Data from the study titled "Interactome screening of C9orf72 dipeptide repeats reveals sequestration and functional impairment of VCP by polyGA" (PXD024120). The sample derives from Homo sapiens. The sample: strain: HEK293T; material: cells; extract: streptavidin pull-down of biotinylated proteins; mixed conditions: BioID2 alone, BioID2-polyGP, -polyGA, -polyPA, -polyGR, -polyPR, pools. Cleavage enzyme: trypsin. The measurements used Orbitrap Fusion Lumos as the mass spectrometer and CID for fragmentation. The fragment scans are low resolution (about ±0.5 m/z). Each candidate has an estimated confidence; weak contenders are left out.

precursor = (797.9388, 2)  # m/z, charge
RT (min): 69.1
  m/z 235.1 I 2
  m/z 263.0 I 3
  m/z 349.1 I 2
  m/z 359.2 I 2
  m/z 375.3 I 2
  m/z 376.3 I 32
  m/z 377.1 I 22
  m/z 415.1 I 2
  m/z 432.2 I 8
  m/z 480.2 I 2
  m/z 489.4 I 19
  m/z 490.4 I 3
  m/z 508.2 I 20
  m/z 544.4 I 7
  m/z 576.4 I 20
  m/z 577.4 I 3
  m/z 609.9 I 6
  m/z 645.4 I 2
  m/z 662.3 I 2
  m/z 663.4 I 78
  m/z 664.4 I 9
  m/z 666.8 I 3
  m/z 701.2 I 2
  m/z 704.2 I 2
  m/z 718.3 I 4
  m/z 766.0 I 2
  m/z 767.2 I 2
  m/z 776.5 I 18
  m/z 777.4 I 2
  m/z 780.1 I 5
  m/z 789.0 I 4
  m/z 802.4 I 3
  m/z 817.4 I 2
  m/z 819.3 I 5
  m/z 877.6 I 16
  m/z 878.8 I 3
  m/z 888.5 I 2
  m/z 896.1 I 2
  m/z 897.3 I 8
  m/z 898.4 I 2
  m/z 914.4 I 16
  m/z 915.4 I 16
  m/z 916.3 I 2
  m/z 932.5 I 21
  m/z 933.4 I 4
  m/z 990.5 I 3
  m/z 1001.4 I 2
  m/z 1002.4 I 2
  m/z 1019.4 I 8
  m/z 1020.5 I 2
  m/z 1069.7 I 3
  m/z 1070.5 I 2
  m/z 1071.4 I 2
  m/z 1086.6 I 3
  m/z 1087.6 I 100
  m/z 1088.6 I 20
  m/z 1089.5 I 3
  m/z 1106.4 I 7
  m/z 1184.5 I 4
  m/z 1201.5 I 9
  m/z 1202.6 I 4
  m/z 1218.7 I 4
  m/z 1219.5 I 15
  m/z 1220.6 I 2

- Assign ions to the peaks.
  {"y1 +K(+229.16)": 376.3, "y2 +L": 489.4, "y3 +S": 576.4, "y4 +S": 663.4, "y5 +I": 776.5, "y6 +T": 877.6, "y8 +PL": 1087.6, "y8++": 544.4, "y9 +M": 1218.7, "y9++": 609.9, "b2 +DF": 263.0, "b3 +N": 377.1, "b4 +M": 508.2, "b6 +PL": 718.3, "b7 +T": 819.3, "b8 +I": 932.5, "b9 +S": 1019.4, "b10 +S": 1106.4, "b11 +L": 1219.5, "y4-H2O": 645.4, "y8-H2O": 1069.7, "b6-NH3": 701.2, "b7-NH3": 802.4, "b8-H2O": 914.4, "b9-H2O": 1001.4, "b11-H2O": 1201.5, "a2": 235.1, "a3": 349.1, "a4": 480.2, "precursor-H2O++": 789.0, "y2 isotope": 490.4, "y3 isotope": 577.4, "y4 isotope": 664.4, "y5 isotope": 777.4, "b8 isotope": 933.4, "b9 isotope": 1020.5, "y8 isotope": 1088.6, "b11 isotope": 1220.6}

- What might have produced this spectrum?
  DFNMPLTISSLK(+229.16) 99%

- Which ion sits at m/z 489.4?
  The signal at m/z 489.4 corresponds to y2, namely the last 2 residues (LK), charge 1+.